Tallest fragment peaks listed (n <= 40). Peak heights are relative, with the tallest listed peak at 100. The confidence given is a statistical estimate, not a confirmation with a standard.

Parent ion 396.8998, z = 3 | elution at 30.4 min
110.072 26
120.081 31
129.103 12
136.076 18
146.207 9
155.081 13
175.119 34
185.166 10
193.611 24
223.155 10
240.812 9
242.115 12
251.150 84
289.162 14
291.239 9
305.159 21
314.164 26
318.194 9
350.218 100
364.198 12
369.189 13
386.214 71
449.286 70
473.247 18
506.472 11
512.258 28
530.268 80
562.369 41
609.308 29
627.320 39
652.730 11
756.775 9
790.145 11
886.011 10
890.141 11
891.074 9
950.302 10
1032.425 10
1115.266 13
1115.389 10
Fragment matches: Imm-H at 110.07 | PG internal at 155.08 | y1 at 175.12 | y3++ at 193.61 | a2 at 223.16 | PGS internal at 242.12 | b2 at 251.15 | y2 at 289.16 | y6-H2O++ at 305.16 | y6++ at 314.16 | b3 at 350.22 | y3-NH3 at 369.19 | y3 at 386.21 | b4 at 449.29 | y4 at 473.25 | y5-H2O at 512.26 | y5 at 530.27 | b5 at 562.37 | y6-H2O at 609.31 | y6 at 627.32
Ranking:
#1 LHVVLPGSPNR - 0.99
Mods: none
Theoretical neutral mass: 1187.6775 Da
Matched intensity: 76%
Bonds covered: 9 of 10
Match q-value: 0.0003

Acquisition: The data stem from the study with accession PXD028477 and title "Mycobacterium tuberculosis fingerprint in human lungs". Species listed for the study: Homo sapiens and Mycobacterium tuberculosis H37Rv. Experimental condition: material: exhaled breath condensate; extract: total protein, trypsin digest. The peptides result from digestion with trypsin. The experiment used Q Exactive HF-X as its mass spectrometer.